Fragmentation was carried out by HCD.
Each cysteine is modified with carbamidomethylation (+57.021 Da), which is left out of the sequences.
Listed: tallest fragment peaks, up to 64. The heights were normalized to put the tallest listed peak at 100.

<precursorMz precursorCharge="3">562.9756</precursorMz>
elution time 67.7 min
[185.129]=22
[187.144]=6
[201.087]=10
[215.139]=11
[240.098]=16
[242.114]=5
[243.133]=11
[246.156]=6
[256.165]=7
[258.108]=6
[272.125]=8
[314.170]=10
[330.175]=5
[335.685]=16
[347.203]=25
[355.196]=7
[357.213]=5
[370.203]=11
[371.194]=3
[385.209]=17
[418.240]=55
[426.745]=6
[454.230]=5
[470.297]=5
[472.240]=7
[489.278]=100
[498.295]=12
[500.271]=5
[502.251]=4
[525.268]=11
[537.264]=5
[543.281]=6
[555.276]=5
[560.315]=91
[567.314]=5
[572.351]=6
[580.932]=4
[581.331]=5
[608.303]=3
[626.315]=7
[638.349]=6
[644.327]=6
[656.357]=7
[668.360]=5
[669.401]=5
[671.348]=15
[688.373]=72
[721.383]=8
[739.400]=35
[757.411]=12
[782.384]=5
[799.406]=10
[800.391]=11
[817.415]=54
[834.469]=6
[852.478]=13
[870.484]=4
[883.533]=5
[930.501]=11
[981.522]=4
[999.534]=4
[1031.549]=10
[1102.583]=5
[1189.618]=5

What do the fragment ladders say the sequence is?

Given a precursor m/z of 562.9756 and a charge of 3+, the neutral mass equals 1685.905 Da.

y ladder (C-terminus first), start = water + proton (19.018):
y2 246.156: +227.138 = perhaps A + R, or L/I + N, or Q + V (order unknown)
y3 347.203: +101.047 = T
y4 418.240: +71.037 = A
y5 489.278: +71.038 = A
y6 560.315: +71.037 = A
y7 688.373: +128.058 = Q
y8 817.415: +129.042 = E
y9 930.501: +113.086 = L/I
y10 1031.549: +101.048 = T
y11 1102.583: +71.034 = A
y12 1189.618: +87.035 = S
Gap from the last y ion to MH+: 497.29 = an unresolved gap

From a start of one proton (1.007), the b ions read from the N-terminal end:
b2 185.129: +184.122 = perhaps A + L/I (order unknown)
b3 256.165: +71.036 = A
b4 385.209: +129.044 = E
b5 498.295: +113.086 = L/I
b7 656.357: +158.062 = perhaps A + S, or G + T (order unknown)
b8 757.411: +101.054 = T
b9 870.484: +113.073 = L/I
b10 999.534: +129.050 = E

Result: [184.122 Da]AELSATLEQAAAT[227.138 Da], incomplete where a mass is shown. L = Leu or Ile.

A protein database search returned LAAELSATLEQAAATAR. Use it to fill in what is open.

184.122 = LA (calculated 184.121)
227.138 = AR (calculated 227.138)
Whole peptide: calculated 1685.895 Da, measured 1685.905.

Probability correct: 99%
Marked peaks: [(246.156, "y2"), (347.203, "y3"), (418.240, "y4"), (489.278, "y5"), (560.315, "y6"), (688.373, "y7"), (817.415, "y8"), (930.501, "y9"), (1031.549, "y10"), (1102.583, "y11"), (1189.618, "y12"), (185.129, "b2"), (256.165, "b3"), (385.209, "b4"), (498.295, "b5"), (656.357, "b7"), (757.411, "b8"), (870.484, "b9"), (999.534, "b10"), (330.175, "y3-NH3"), (671.348, "y7-NH3"), (335.685, "y7-H2O(2+)"), (799.406, "y8-H2O"), (800.391, "y8-NH3"), (567.314, "b6-H2O"), (638.349, "b7-H2O"), (739.400, "b8-H2O"), (852.478, "b9-H2O"), (981.522, "b10-H2O"), (357.213, "a4"), (470.297, "a5"), (187.144, "TL-CO internal"), (201.087, "AE internal"), (215.139, "TL internal"), (240.098, "EQ-H2O internal"), (243.133, "EL internal"), (258.108, "EQ internal"), (272.125, "AAE internal"), (314.170, "AEL internal"), (371.194, "LEQ internal"), (472.240, "TLEQ internal")]